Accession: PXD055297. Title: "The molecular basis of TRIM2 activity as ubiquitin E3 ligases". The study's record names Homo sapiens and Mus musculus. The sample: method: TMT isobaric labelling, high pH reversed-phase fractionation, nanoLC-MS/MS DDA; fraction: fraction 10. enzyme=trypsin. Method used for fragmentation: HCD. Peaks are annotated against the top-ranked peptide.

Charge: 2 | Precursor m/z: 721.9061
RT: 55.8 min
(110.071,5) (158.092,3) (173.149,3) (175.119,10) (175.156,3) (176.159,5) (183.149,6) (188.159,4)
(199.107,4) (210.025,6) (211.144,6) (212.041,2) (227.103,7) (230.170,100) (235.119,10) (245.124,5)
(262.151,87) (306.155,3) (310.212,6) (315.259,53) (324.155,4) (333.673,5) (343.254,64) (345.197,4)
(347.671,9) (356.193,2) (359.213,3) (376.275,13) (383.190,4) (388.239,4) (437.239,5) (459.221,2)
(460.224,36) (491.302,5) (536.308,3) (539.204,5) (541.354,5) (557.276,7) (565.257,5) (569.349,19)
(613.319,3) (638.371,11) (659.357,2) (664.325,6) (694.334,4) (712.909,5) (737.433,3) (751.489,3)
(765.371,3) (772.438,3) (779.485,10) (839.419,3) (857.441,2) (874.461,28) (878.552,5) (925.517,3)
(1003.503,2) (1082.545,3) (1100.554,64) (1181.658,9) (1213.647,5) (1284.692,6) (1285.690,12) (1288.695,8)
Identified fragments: 175.119 = y1 | 262.151 = y2 | 565.257 = y5 | 664.325 = y6 | 874.461 = y8 | 1003.503 = y9 | 1100.554 = y10 | 343.254 = b1 | 569.349 = b3 | 779.485 = b5 | 878.552 = b6 | 1181.658 = b9 | 158.092 = y1-NH3 | 245.124 = y2-NH3 | 324.155 = y6-NH3++ | 857.441 = y8-NH3 | 1082.545 = y10-H2O | 315.259 = a1 | 541.354 = a3 | 751.489 = a5 | 183.149 = internal PI-CO | 199.107 = internal PE-CO | 211.144 = internal PI | 227.103 = internal PE | 310.212 = internal PIV | 437.239 = internal PEPI | 536.308 = internal PEPIV | 613.319 = internal PIVSTD | 230.170 = tag ion
What it could be:
1) [TMT6plex]-LPEPIVSTDSR, 0.75
2) [TMT6plex]-IPEPLVSTDSR, 0.20
The I/L forms fit the peaks equally well.
Neutral mass: 1441.798 Da